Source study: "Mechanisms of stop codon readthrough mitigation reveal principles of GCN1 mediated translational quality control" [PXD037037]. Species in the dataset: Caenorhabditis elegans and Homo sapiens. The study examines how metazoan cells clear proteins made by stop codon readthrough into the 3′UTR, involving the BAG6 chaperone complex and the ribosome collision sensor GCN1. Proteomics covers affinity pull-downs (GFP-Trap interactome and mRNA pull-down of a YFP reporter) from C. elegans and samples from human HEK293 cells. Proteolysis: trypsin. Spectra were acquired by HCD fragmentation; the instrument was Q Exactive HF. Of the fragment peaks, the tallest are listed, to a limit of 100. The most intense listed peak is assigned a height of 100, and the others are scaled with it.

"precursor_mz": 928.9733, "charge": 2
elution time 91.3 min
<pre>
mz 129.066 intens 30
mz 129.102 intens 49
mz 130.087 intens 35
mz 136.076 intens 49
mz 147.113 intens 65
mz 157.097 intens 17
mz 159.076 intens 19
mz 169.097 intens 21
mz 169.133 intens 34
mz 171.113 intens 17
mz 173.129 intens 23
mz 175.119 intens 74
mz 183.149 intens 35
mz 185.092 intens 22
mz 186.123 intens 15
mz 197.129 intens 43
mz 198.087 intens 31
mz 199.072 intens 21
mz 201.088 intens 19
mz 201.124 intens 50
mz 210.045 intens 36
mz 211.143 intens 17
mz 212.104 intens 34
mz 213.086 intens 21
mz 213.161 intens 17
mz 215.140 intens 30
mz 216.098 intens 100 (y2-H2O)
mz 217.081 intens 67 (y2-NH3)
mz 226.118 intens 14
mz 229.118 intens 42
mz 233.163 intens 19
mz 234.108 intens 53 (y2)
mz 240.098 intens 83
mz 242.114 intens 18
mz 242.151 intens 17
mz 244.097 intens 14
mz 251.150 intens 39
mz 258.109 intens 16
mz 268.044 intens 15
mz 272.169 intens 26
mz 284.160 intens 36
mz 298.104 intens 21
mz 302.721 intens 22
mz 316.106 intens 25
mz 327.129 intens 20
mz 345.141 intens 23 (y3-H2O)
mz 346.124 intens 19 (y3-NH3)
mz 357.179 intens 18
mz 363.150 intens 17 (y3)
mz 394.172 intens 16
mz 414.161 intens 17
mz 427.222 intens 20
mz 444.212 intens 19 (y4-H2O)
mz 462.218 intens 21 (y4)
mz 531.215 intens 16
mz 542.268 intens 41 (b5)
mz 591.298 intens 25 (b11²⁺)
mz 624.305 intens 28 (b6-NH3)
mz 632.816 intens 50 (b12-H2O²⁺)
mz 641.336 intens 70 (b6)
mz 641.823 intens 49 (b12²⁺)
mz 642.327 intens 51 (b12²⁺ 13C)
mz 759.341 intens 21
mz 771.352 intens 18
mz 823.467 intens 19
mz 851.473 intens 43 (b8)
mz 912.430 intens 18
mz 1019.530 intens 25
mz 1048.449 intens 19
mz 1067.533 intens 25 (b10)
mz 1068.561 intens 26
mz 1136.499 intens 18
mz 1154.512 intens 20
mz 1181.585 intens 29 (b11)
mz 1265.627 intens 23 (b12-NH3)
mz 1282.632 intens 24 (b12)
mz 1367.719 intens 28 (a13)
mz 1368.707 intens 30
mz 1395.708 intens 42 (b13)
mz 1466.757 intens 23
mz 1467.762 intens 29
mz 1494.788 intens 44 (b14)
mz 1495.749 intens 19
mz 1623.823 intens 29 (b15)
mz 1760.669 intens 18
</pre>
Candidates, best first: {"VDGNRVPITDNTIVEQS": "high, 99%"}
Elemental formula: C77H129N23O30
Error: +2.4 ppm
Share of listed intensity explained: 36%
Cleavages seen: 9 of 16
Species: Caenorhabditis elegans
Observed mass: 1855.932 Da
Stretches of unproven order: V1-R5, P7-I8, T9-D10, Q16-S17